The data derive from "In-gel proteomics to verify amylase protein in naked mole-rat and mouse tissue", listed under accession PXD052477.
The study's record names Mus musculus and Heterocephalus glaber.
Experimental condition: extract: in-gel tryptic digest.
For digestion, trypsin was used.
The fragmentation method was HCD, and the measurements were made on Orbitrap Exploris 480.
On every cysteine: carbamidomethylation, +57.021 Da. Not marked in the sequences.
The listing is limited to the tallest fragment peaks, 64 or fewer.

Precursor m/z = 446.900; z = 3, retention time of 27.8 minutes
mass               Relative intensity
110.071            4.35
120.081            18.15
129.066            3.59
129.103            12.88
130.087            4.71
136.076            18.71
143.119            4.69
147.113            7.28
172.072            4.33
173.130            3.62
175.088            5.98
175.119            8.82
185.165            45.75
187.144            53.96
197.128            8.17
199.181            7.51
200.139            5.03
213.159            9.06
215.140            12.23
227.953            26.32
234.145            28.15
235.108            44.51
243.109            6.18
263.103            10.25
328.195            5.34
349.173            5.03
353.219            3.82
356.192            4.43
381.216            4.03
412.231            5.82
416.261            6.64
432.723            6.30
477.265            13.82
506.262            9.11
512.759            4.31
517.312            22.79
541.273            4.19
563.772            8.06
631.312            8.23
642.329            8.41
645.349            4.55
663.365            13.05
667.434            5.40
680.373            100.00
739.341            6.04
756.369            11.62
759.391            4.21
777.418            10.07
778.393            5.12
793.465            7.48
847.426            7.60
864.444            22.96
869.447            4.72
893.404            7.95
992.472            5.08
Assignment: LVDFSNSVKDSK (99%)
Modified residues: none | Monoisotopic mass: 1337.6827 Da | Bond coverage: 9 of 11 | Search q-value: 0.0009 | From protein: Plastin-3 (Pls3, A0AAX6QJ41) | Observed mass: 1337.678 Da | Stretches of unproven order: L1-V2, S7-V8
Explained peaks: 185.17 (a2), 234.15 (y2), 864.44 (y8), 120.08 (imm F), 477.27 (y4), 663.37 (y6), 129.10 (y1-H2O), 777.42 (y7), 506.26 (y9 2+), 213.16 (b2), 563.77 (y10 2+), 847.43 (y8-NH3), 147.11 (y1), 432.72 (y8 2+), 175.09 (y3 2+), 349.17 (y3), 130.09 (y1-NH3), 645.35 (y6-H2O), 759.39 (y7-H2O)